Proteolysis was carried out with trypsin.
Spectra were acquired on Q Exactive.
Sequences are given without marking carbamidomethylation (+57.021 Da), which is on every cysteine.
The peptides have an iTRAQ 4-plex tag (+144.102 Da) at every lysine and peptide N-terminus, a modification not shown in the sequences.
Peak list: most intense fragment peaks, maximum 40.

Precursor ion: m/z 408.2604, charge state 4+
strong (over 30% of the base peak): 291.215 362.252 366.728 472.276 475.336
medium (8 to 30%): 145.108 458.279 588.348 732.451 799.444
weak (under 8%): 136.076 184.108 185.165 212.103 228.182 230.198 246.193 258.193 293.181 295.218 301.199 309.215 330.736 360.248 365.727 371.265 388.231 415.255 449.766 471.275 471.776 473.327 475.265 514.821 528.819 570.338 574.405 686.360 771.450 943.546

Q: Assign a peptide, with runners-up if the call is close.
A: {"LSKDPNIVIAK": "99%"}

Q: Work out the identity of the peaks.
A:
* 291.215 = y1
* 362.252 = y2
* 475.336 = y3
* 574.405 = y4
* 258.193 = b1
* 309.215 = b3++
* 732.451 = b4
* 366.728 = b4++
* 415.255 = b5++
* 943.546 = b6
* 472.276 = b6++
* 528.819 = b7++
* 230.198 = a1
* 184.108 = internal-PN-CO
* 212.103 = internal-PN
* 388.231 = internal-KD
* 475.265 = internal-SKD
* 145.108 = tag ion

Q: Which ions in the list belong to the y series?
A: y1, y2, y3 and y4.

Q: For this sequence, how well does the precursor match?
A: Using the theoretical m/z of 408.2620, one obtains an error of -4.0 ppm.

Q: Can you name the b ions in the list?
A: b1, b3, b4, b5, b6 and b7.